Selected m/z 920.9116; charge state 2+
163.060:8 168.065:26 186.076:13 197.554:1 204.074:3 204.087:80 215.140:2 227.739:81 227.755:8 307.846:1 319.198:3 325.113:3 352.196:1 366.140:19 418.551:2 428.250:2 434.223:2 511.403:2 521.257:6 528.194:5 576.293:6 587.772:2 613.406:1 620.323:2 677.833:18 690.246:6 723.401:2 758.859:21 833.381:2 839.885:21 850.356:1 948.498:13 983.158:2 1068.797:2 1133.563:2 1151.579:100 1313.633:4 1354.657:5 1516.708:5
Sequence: ITN[Glycan:HexNAc2Hex3]VSDATK
Posterior probability: 90%
Modified residues: an N-glycan of composition HexNAc2Hex3 on N3; Precursor error: -0.5 ppm; Explained intensity: 72%; Bond coverage: 5 of 8; Measured neutral mass: 1839.809 Da; Residues the ladder does not order: I1-T2, A7-K9
Peaks accounted for:
| m/z | ion |
|---|---|
| 319.198 | y3 |
| 434.223 | y4 |
| 521.257 | y5 |
| 620.323 | y6 |
| 215.140 | b2 |
| 428.250 | b4 |
| 168.065 | ox HexNAc-2H2O |
| 186.076 | ox HexNAc-H2O |
| 204.087 | ox HexNAc |
| 366.140 | ox HexHexNAc |
| 528.194 | ox Hex2HexNAc |
| 576.293 | Y1²⁺ |
| 677.833 | Y2²⁺ |
| 758.859 | Y3²⁺ |
| 839.885 | Y4²⁺ |
| 948.498 | Y0 |
| 1151.579 | Y1 |
| 1354.657 | Y2 |
| 1516.708 | Y3 |

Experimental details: Proteins were proteolysed with trypsin. The peptide ions were fragmented by HCD.